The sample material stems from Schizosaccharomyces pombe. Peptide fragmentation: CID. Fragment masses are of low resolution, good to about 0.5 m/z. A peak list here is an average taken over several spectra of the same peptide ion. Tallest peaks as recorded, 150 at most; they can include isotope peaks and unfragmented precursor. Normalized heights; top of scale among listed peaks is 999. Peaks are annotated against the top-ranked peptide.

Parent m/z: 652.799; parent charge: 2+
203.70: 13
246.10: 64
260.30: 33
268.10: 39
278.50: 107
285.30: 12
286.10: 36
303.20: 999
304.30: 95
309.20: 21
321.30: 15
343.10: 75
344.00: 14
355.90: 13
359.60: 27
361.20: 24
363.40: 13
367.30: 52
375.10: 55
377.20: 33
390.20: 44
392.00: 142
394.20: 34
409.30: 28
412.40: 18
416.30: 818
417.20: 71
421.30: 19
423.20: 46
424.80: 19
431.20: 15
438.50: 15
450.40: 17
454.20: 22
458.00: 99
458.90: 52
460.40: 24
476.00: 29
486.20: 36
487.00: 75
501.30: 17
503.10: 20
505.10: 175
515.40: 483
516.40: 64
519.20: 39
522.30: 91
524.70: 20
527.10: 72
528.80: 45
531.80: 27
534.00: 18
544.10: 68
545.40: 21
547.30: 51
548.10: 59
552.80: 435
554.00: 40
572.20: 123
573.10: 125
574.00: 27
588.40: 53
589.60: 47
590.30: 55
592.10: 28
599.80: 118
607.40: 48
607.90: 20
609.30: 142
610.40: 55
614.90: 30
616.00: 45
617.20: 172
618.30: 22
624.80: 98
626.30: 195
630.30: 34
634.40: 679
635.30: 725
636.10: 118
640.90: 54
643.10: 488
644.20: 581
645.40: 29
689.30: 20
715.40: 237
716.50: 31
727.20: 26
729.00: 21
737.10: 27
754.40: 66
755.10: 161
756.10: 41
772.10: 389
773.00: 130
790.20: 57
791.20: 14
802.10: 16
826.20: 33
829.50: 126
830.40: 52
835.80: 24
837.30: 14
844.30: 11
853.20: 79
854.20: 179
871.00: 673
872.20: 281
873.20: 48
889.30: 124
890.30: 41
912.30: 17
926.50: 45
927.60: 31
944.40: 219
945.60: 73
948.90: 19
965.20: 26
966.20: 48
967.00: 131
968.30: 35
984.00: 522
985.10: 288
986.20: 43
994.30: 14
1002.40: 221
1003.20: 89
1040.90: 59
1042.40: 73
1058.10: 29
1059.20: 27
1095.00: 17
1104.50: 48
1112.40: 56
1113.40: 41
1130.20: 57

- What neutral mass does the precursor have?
  From (m/z − 1.00728) × 2 we get 1303.583 Da.

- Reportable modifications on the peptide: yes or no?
  Yes, the peptide bears carbamidomethylation on C3.

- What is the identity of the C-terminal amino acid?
  Arginine, symbol R.

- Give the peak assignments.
  246.10 y2 +AR
303.20 y3 +G
416.30 y4 +I
515.40 y5 +V
715.40 y7 +AE
829.50 y8 +N
944.40 y9 +D
1104.50 y10 +C[Carbamidomethyl]
552.80 y10(2+)
361.20 b3 +EAC[Carbamidomethyl]
590.30 b5 +DN
790.20 b7 +AE
889.30 b8 +V
1002.40 b9 +I
286.10 y3-17
626.30 y6-18
926.50 y9-18
343.10 b3-18
458.00 b4-18
572.20 b5-18
573.10 b5-17
1042.40 b10-17
1112.40 b11-18
417.20 y4 M+1
516.40 y5 M+1
574.00 b5-17 M+1
716.50 y7 M+1
791.20 b7 M+1
830.40 y8 M+1
890.30 b8 M+1
927.60 y9-18 M+1
945.60 y9 M+1

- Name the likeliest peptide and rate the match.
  {"EAC[Carbamidomethyl]DNAEVIGAR": "99%"}

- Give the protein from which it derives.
  Aldo-keto reductase yakc [NADP(+)] (yakc, Q09923), residues 311 to 322.

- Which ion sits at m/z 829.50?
  m/z: 829.50 | Ion: y8 | Description: the last 8 residues (NAEVIGAR), charge 1+